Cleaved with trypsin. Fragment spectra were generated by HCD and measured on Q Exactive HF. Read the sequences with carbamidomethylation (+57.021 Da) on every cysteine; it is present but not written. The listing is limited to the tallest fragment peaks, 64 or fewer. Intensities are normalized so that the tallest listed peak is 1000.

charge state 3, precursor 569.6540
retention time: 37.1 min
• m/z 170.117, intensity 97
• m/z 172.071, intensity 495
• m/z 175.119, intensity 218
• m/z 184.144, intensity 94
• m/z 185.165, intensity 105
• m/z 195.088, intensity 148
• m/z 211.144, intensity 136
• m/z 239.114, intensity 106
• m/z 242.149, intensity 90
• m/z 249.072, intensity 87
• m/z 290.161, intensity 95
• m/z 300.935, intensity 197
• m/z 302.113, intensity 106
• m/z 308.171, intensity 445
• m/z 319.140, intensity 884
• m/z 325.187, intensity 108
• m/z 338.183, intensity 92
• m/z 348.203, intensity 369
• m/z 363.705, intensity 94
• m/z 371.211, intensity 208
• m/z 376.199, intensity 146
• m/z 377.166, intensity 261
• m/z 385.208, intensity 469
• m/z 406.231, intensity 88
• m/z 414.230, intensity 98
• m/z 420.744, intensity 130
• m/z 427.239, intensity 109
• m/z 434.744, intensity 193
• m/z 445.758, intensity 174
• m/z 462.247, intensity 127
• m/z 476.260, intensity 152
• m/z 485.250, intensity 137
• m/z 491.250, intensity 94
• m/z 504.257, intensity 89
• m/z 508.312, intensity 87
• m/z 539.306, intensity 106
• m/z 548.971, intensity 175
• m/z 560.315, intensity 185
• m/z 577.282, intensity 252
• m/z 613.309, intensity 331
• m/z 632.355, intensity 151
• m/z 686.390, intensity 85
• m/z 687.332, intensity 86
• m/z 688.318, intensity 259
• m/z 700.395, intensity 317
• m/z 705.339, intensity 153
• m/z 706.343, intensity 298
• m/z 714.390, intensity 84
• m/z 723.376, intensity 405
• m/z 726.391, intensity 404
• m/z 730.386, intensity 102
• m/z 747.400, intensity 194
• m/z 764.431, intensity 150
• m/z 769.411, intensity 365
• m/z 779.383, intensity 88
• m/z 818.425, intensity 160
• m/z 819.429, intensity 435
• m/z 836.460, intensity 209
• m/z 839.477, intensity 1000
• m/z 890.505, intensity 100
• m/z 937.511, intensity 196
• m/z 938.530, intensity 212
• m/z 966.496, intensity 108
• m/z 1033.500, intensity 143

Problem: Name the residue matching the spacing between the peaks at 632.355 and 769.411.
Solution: Peak-to-peak difference 137.056; matches histidine (H), residue mass 137.059.

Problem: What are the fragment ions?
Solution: [(175.12, "y_1"), (338.18, "y_2"), (485.25, "y_3"), (613.31, "y_4"), (726.39, "y_5"), (839.48, "y_6"), (700.40, "y_11^2+"), (308.17, "b_3"), (632.36, "b_6"), (769.41, "b_7"), (385.21, "b_7^2+"), (434.74, "b_8^2+"), (290.16, "b_3-H2O"), (376.20, "b_7-H2O^2+"), (325.19, "internal PLN"), (348.20, "internal HPL"), (462.25, "internal HPLN")]

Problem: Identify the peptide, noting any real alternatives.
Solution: LGHPLNHVLIQFYR (0.99)

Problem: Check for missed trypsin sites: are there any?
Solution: Zero missed sites.

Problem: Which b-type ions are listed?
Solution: b3, b6, b7 and b8.

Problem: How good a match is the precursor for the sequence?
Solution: -0.9 ppm, based on a calculated m/z of 569.6545.